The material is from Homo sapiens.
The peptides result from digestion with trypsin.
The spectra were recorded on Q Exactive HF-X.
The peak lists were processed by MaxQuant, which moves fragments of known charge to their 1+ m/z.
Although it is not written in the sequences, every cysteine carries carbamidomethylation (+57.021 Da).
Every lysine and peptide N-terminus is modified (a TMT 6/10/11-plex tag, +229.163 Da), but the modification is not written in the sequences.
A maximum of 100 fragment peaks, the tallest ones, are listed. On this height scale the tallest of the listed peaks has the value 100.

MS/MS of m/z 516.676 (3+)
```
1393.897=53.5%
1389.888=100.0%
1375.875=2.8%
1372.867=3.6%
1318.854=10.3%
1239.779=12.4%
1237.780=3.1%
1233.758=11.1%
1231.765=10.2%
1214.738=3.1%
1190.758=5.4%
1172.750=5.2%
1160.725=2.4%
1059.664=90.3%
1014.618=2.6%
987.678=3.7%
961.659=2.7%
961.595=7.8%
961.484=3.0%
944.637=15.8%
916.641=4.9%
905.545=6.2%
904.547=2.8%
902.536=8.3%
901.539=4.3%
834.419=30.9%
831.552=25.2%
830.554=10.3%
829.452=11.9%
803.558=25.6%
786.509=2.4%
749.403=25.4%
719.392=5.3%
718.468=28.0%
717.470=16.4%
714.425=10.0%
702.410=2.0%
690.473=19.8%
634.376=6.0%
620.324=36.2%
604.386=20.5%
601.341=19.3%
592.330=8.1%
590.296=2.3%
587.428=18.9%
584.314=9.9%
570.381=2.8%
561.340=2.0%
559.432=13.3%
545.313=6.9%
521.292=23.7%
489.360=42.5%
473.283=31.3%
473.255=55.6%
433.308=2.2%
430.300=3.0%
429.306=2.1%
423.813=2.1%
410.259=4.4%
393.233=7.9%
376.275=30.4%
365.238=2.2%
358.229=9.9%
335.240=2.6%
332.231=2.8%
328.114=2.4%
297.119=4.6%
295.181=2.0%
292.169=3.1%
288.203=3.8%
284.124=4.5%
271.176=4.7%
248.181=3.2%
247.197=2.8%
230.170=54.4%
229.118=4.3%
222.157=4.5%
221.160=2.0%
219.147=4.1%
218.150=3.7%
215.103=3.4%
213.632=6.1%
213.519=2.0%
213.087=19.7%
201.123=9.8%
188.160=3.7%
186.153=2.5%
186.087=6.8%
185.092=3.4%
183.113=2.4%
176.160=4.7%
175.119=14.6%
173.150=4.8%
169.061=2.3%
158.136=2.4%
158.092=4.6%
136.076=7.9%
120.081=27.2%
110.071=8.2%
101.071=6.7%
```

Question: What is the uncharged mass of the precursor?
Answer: In daltons, 1547.006, from (m/z − 1.00728) × 3.

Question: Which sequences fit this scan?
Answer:
1) KMLLDIK: 99%

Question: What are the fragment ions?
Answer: 1059.664 b5, 230.170 intact tag, 489.360 y2, 376.275 y1, 718.468 b2, 803.558 a3, 831.552 b3, 604.386 y3, 690.473 a2, 587.428 b1, 717.470 y4, 944.637 b4, 559.432 a1, 830.554 y5, 961.595 y6, 1172.750 b6, 916.641 a4

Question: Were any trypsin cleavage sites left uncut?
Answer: 1, located after K1.

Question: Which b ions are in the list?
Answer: b1, b2, b3, b4, b5 and b6.

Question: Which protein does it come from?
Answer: Keratin, type I cytoskeletal 15 (KRT15, P19012), residues 390 to 396 (shared; other genes: 1).